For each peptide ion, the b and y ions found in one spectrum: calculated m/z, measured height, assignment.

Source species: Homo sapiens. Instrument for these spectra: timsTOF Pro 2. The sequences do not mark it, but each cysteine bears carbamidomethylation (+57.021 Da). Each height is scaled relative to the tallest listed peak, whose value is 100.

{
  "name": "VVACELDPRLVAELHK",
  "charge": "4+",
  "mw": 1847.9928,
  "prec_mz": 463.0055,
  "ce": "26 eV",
  "mz_values": [284.172, 397.256, 430.212, 526.298, 531.825, 577.305, 589.338, 597.336, 645.880, 672.339, 710.401, 787.365, 790.417, 809.488, 825.935, 1062.642],
  "intensity_values": [77, 32, 75, 47, 100, 50, 67, 45, 70, 16, 51, 54, 37, 40, 72, 38],
  "ion": ["y2", "y3", "b4", "y4", "y9 2+", "b10 2+", "y10 2+", "y5", "y11 2+", "b6", "y12 2+", "b7", "y13 2+", "y7", "y14 2+", "y9"]
}

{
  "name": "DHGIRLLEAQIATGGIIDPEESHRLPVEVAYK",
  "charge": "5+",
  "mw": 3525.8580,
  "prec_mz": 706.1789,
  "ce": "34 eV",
  "mz_values": [480.282, 503.277, 537.819, 567.307, 623.849, 692.384, 708.393, 709.891, 714.386, 738.402, 766.913, 778.907, 827.433, 884.947, 941.489, 1005.548, 1026.542, 1055.052, 1105.576, 1133.606],
  "intensity_values": [37, 40, 51, 100, 40, 43, 33, 4, 49, 40, 22, 36, 33, 33, 48, 19, 49, 31, 21, 22],
  "ion": ["y4", "b9 2+", "y9 2+", "b10 2+", "b11 2+", "b6", "y6", "b13 2+", "y12 2+", "b14 2+", "b15 2+", "y13 2+", "y14 2+", "y15 2+", "y16 2+", "b9", "y18 2+", "y19 2+", "y20 2+", "b10"]
}

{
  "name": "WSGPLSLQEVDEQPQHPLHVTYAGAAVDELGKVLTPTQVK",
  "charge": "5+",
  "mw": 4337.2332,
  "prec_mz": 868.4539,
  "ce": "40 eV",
  "mz_values": [246.181, 274.119, 331.140, 428.193, 475.287, 507.321, 535.832, 541.277, 572.340, 592.374, 628.309, 656.895, 673.388, 714.409, 741.393, 763.943, 786.472, 799.462, 834.980, 863.491, 869.452, 885.540, 899.009, 916.434, 980.541, 998.494, 1013.635, 1031.065, 1070.657, 1080.599, 1090.032, 1097.563, 1205.671, 1212.589, 1254.197, 1312.783, 1341.632, 1435.282, 1469.691, 1526.879],
  "intensity_values": [35, 100, 35, 48, 24, 61, 58, 81, 48, 58, 66, 46, 52, 60, 49, 42, 60, 31, 34, 35, 83, 22, 35, 25, 57, 85, 46, 48, 39, 33, 51, 39, 41, 31, 46, 10, 26, 17, 21, 22],
  "ion": ["y2", "b2", "b3", "b4", "y4", "y9 2+", "y10 2+", "b5", "y5", "y11 2+", "b6", "y12 2+", "y6", "y13 2+", "b7", "y14 2+", "y7", "y15 2+", "y16 2+", "y17 2+", "b8", "y8", "y18 2+", "b16 2+", "y19 2+", "b9", "y9", "y20 2+", "y10", "y21 2+", "b19 2+", "b10", "y23 2+", "b11", "y24 2+", "y12", "b12", "y27 2+", "b13", "y14"]
}

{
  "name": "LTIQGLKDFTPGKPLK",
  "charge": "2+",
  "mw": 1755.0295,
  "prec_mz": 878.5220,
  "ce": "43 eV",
  "mz_values": [357.250, 513.303, 542.366, 626.387, 639.419, 869.509, 887.535, 1002.562, 1016.578, 1117.625, 1130.657, 1243.741, 1300.762, 1399.794],
  "intensity_values": [93, 83, 46, 100, 54, 59, 51, 37, 49, 62, 35, 85, 7, 43],
  "ion": ["y3", "b5", "y5", "b6", "y6", "b8", "y8", "y9", "b9", "b10", "y10", "y11", "y12", "b13"]
}

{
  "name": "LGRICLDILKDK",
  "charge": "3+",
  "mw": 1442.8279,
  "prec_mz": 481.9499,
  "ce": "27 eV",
  "mz_values": [262.140, 300.668, 308.705, 327.214, 357.210, 366.219, 390.235, 414.723, 440.298, 471.266, 503.319, 527.807, 559.318, 600.329, 616.403, 637.368, 649.368, 665.879, 713.413, 731.430, 828.440, 844.514, 941.524, 1004.544, 1054.608],
  "intensity_values": [23, 60, 25, 14, 25, 24, 32, 32, 21, 32, 48, 21, 19, 63, 24, 26, 39, 84, 37, 54, 100, 12, 36, 12, 17],
  "ion": ["y2", "b5 2+", "y5 2+", "b3", "b6 2+", "y6 2+", "y3", "b7 2+", "b4", "b8 2+", "y4", "b9 2+", "y9 2+", "b5", "y5", "y10 2+", "b11 2+", "y11 2+", "b6", "y6", "b7", "y7", "b8", "y8", "b9"]
}

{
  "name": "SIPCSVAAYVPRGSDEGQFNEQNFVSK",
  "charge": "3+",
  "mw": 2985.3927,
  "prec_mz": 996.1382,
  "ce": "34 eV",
  "mz_values": [644.307, 715.344, 786.381, 949.445, 969.951, 1019.485, 1048.513, 1101.016, 1133.016, 1136.535, 1172.054, 1240.596, 1265.104, 1345.119],
  "intensity_values": [48, 20, 35, 79, 67, 100, 47, 27, 72, 69, 95, 8, 56, 73],
  "ion": ["b6", "b7", "b8", "b9", "y17 2+", "y18 2+", "b10", "y19 2+", "b21 2+", "y20 2+", "y21 2+", "y10", "y23 2+", "y24 2+"]
}

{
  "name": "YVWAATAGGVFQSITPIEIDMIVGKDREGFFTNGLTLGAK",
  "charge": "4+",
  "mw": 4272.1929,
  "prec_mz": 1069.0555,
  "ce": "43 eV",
  "mz_values": [520.255, 591.293, 874.499, 1077.572, 1123.557, 1135.086, 1361.218, 1411.741, 1552.779],
  "intensity_values": [67, 37, 37, 44, 47, 100, 56, 42, 18],
  "ion": ["b4", "b5", "y9", "y20 2+", "b11", "y21 2+", "y25 2+", "y26 2+", "b15"]
}